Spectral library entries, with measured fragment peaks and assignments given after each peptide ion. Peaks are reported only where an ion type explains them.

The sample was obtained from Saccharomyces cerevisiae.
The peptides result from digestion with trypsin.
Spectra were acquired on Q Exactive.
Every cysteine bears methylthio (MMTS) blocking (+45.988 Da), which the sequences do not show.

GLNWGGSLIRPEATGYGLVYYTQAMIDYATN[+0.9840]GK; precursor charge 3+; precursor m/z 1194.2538
<peaks>
285.155 [33] <b3>
301.151 [15] <y3-H2O>
319.160 [100] <y3>
402.196 [11] <y4-H2O>
420.207 [70] <y4>
491.245 [65] <y5>
654.308 [74] <y6>
768.373 [10] <b8-NH3>
769.336 [86] <y7>
865.431 [13] <b17²⁺>
882.422 [76] <y8>
1013.458 [79] <y9>
1054.571 [56] <b10>
1084.494 [90] <y10>
1212.554 [18] <y11>
1280.666 [12] <b12>
1313.588 [87] <y12>
1452.769 [15] <b14>
1476.653 [73] <y13>
1639.729 [80] <y14>
1672.826 [35] <b16>
1729.863 [16] <b17>
1842.937 [14] <b18>
1942.017 [45] <b19>
</peaks>
Confidence in the match: 95%

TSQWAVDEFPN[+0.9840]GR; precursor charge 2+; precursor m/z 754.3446
<peaks>
120.080 [29] <Imm-F>
143.117 [4] <int AV-CO>
159.091 [6] <Imm-W>
171.076 [5] <b2-H2O>
171.113 [6] <int AV>
175.118 [35] <y1>
189.086 [7] <b2>
216.097 [14] <int SQ>
232.140 [100] <y2>
258.124 [5] <int WA>
287.149 [5] <int QW-CO>
299.134 [19] <b3-H2O>
315.141 [5] <int QW>
317.145 [19] <b3>
347.165 [25] <y3>
427.189 [8] <y4-NH3>
444.218 [54] <y4>
503.220 [8] <b4>
556.250 [5] <b5-H2O>
574.261 [6] <b5>
591.286 [19] <y5>
702.319 [7] <y6-H2O>
720.326 [29] <y6>
835.352 [49] <y7>
934.431 [86] <y8>
1005.461 [60] <y9>
1191.534 [45] <y10>
</peaks>
Confidence in the match: 99%

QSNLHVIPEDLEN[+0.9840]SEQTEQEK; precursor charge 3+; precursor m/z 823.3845
<peaks>
199.107 [6] <int PE-CO>
201.122 [18] <int DL-CO>
227.102 [19] <int PE>
229.118 [4] <int DL>
240.097 [5] <int EQ-H2O>
243.133 [5] <int LE>
258.108 [6] <int EQ>
276.154 [6] <y2>
342.129 [88] <int PED>
350.216 [6] <int LHV>
359.155 [4] <int EQT>
386.203 [9] <y3-H2O>
387.188 [7] <y3-NH3>
404.212 [15] <y3>
455.211 [14] <int IPED>
533.253 [13] <y4>
558.273 [8] <b10-H2O²⁺>
563.257 [17] <b5-NH3>
567.278 [9] <b10²⁺>
580.284 [15] <b5>
584.253 [16] <int PEDLE>
634.306 [36] <y5>
651.360 [8] <a6>
661.341 [14] <b6-H2O>
662.326 [33] <b6-NH3>
679.350 [46] <b6>
745.339 [9] <y6-NH3>
762.362 [18] <y6>
774.422 [35] <b7-H2O>
775.411 [57] <b7-NH3>
792.433 [82] <b7>
838.862 [5] <y14²⁺>
891.404 [30] <y7>
978.437 [30] <y8>
1075.441 [6] <y9-H2O>
1076.435 [16] <y9-NH3>
1093.461 [100] <y9>
1116.535 [23] <b10-NH3>
1133.566 [36] <b10>
1204.503 [15] <y10-H2O>
1222.499 [33] <y10>
1246.642 [6] <b11>
1335.594 [6] <y11>
</peaks>
Confidence in the match: 99%

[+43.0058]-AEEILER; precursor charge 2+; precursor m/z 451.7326
<peaks>
84.045 [28] <Imm-E-H2O>
86.097 [100] <Imm-L/I>
87.056 [14] <a1>
102.055 [13] <Imm-E>
112.087 [2] <Imm-R-NH3>
115.050 [22] <b1>
158.092 [6] <y1-NH3>
175.119 [39] <y1>
244.093 [6] <b2>
304.161 [5] <y2>
373.136 [3] <b3>
417.244 [19] <y3>
530.331 [15] <y4>
641.362 [2] <y5-H2O>
659.368 [22] <y5>
788.412 [9] <y6>
</peaks>
Confidence in the match: 90%

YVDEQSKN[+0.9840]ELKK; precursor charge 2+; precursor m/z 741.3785
<peaks>
129.102 [93] <y1-H2O>
130.086 [13] <y1-NH3>
136.075 [62] <Imm-Y>
147.112 [40] <y1>
235.143 [100] <a2>
242.186 [10] <int LK>
245.075 [19] <int DE>
263.138 [28] <b2>
275.207 [22] <y2>
378.164 [29] <b3>
388.287 [10] <y3>
507.208 [8] <b4>
517.333 [24] <y4>
610.308 [23] <y10²⁺>
632.359 [38] <y5>
965.421 [11] <b8>
1219.613 [44] <y10>
</peaks>
Confidence in the match: 99%